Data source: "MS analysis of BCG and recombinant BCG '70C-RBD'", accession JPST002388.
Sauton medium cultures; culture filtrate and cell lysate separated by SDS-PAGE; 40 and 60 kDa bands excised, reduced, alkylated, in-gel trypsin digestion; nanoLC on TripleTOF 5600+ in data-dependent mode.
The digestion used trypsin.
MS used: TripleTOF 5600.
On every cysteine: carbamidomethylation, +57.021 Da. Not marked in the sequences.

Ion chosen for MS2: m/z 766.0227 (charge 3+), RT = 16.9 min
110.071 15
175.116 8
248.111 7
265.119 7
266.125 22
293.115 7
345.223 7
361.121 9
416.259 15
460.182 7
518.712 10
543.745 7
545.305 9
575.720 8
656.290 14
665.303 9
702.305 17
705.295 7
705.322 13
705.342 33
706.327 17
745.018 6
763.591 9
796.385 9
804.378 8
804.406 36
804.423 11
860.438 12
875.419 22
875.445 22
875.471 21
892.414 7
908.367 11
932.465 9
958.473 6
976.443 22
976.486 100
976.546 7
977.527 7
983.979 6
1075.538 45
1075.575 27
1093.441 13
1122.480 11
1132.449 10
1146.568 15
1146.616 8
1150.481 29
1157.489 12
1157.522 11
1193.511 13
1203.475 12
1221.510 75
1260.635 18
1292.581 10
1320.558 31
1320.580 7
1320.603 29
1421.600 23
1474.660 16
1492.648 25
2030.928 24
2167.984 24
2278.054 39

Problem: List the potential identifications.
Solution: AGHGSM[Oxidation]VHDQNAVTAVCEAVAR, 99%

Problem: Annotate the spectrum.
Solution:
110.071,H immonium
175.116,y1
248.111,b3-H2O
266.125,b3
345.223,y3
416.259,y4
460.182,internal-AVCE
518.712,b10++
545.305,y5
656.290,b7
702.305,b14-H2O++
705.342,y6
804.406,y7
875.445,y8
908.367,b9
958.473,y9-H2O
976.486,y9
1075.538,y10
1122.480,a11
1132.449,b11-H2O
1146.616,y11
1150.481,b11
1193.511,a12
1203.475,b12-H2O
1221.510,b12
1260.635,y12
1292.581,a13
1320.580,b13
1421.600,b14
1474.660,b15-H2O
1492.648,b15
2030.928,y19
2167.984,y20

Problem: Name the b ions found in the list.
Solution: b3, b7, b9, b10, b11, b12, b13, b14 and b15.

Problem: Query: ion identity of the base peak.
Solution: At m/z 976.486: y9, corresponding to the last 9 residues (TAVCEAVAR), charge 1+.